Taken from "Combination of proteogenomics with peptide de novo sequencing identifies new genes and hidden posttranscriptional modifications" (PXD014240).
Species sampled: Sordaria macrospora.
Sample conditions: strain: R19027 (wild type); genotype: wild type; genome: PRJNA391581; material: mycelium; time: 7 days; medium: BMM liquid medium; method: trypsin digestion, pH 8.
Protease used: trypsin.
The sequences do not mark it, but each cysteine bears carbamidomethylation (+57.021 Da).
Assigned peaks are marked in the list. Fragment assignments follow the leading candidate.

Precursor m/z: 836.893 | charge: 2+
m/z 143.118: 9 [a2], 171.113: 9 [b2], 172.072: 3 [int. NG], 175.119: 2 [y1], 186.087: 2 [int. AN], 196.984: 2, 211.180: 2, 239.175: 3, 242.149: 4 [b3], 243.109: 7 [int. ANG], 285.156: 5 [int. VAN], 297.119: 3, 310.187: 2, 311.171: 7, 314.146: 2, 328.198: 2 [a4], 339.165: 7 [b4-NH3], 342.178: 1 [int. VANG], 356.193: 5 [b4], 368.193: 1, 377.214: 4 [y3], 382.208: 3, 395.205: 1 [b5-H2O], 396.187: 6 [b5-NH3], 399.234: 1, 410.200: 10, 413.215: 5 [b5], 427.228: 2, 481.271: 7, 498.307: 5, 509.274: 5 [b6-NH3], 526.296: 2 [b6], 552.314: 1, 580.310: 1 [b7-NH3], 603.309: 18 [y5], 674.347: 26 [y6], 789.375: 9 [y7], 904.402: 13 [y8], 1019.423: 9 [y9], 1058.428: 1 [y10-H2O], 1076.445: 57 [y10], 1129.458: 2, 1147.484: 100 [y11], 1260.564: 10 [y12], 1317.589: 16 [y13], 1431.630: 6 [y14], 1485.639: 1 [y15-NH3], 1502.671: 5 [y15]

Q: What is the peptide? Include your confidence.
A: AVANGIAGDDDAPETTR
Match confidence: confident, 99%